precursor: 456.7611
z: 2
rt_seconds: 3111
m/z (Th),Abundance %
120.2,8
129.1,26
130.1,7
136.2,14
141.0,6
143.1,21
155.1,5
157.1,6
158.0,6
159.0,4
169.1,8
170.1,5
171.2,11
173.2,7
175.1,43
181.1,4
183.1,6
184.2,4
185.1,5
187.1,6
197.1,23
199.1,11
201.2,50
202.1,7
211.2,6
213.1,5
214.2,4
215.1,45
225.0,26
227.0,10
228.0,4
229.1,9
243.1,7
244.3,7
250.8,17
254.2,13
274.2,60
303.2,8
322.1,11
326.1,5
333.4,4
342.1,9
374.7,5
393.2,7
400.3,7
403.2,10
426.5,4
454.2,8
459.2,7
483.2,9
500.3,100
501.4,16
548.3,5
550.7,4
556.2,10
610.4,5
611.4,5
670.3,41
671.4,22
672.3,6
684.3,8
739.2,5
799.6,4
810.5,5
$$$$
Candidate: ELGLPEVR
Estimated probability: 0.99
Modifications: none
Formula: C40H69N11O13
Monoisotopic mass: 911.5076 Da
Precursor error: +0.0 ppm
Backbone bonds with an ion: 5 of 7
Fragment matches: 157.1: y1-H2O | 175.1: y1 | 215.1: a2 | 225.0: b2-H2O | 243.1: b2 | 250.8: y4++ | 274.2: y2 | 403.2: y3 | 483.2: y4-NH3 | 500.3: y4 | 501.4: y4 iso1 | 611.4: a6 | 670.3: y6 | 671.4: y6 iso1

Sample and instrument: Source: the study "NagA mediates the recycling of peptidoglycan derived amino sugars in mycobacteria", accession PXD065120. The origin of the sample is Mycolicibacterium smegmatis. Experimental condition: material: whole cells; medium: Middlebrook 7H9; time: mid-exponential phase (OD600 0.8); genotype: wild type. Protease: trypsin. Run on Orbitrap Fusion. Fragments were measured at unit resolution, so match them within 0.5 m/z.